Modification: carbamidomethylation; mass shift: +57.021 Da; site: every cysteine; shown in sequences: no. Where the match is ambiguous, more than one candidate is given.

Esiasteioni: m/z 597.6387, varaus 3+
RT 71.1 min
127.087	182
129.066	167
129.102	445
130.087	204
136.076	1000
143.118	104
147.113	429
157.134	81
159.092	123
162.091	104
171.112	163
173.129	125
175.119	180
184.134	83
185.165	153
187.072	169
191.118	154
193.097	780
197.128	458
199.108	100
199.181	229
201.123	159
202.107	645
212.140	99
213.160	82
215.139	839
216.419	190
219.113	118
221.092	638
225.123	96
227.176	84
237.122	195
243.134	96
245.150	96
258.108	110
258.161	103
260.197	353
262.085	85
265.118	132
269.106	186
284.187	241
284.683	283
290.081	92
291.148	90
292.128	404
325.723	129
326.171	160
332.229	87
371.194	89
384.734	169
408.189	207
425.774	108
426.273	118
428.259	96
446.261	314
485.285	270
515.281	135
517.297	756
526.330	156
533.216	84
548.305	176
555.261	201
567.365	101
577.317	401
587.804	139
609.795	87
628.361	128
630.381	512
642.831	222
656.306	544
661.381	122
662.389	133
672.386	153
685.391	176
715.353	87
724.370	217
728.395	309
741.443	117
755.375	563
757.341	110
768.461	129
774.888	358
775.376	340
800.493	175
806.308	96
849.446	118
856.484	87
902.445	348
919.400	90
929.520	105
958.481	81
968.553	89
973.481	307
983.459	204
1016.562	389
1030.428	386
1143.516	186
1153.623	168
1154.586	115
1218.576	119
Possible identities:
1. EITYMHSEGILAGELK, probability 99%
Modified residues: none
Elemental formula: C79H127N19O26S
Mass error: +1.2 ppm
Intensity explained: 37%
Backbone bonds with an ion: 12 of 15
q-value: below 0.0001
Precursor neutral mass: 1789.894 Da
Fragment assignments:
m/z 136.076: Y immonium
m/z 215.139: a(2)
m/z 517.297: y(5)
m/z 630.381: y(6)
m/z 129.102: y(1)-H2O
m/z 147.113: y(1)
m/z 577.317: y(11) 2+
m/z 1016.562: y(10)
m/z 1030.428: b(9)-H2O
m/z 774.888: y(14) 2+
m/z 260.197: y(2)
m/z 446.261: y(4)
m/z 642.831: y(12) 2+
m/z 724.370: y(13) 2+
m/z 130.087: y(1)-NH3
m/z 1143.516: b(10)-H2O
m/z 800.493: y(8)
m/z 1153.623: y(11)
m/z 326.171: b(3)-H2O
m/z 258.108: internal AGE
m/z 757.341: b(6)-H2O
m/z 929.520: y(9)
m/z 243.134: b(2)
m/z 225.123: b(2)-H2O
m/z 371.194: internal LAGE
m/z 715.353: y(13)-H2O 2+
m/z 533.216: internal TYMH

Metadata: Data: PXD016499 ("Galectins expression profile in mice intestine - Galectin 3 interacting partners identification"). Organism of origin: Mus musculus. Jejunum enterocyte lysates (Triton X-100/NP40); lactose-agarose pull-down with on-bead trypsin/LysC digestion, or Gal3-His Ni-NTA pull-down, SDS-PAGE band, in-gel digestion, StageTip desalting; nanoLC-MS/MS on Q Exactive HF-X or Orbitrap Fusion. Conditions of this sample: strain: C57BL/6; material: jejunum enterocytes. The protease here was trypsin. Frag. method: HCD.